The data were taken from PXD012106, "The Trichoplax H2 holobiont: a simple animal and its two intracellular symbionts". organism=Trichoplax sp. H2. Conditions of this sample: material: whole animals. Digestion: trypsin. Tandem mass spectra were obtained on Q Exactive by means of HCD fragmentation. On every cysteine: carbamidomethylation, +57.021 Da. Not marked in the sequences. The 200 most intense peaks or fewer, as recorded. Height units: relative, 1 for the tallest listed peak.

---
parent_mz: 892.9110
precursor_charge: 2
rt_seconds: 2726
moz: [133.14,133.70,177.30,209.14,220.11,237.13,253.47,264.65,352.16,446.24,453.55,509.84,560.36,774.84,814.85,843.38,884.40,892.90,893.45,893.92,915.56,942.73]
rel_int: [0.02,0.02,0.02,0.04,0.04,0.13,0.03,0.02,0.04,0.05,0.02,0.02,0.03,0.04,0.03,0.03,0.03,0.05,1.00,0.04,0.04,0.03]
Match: VHDKESDNEWVANNK 0.90
Mods: none
Calculated monoisotopic mass: 1783.8125 Da
Error: -2.9 ppm
Share of listed intensity explained: 20%
Backbone bonds with an ion: 4 of 14
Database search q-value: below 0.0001
Protein match: RIB43A-like with coiled-coils protein 2 (TRIADDRAFT_56369, B3RXY1)
Precursor neutral mass: 1783.807 Da
Peaks accounted for:
m/z 209.14: a2
m/z 237.13: b2
m/z 352.16: b3
m/z 446.24: y4
m/z 774.84: y13^2
m/z 843.38: y14^2
m/z 884.40: prec-NH3^2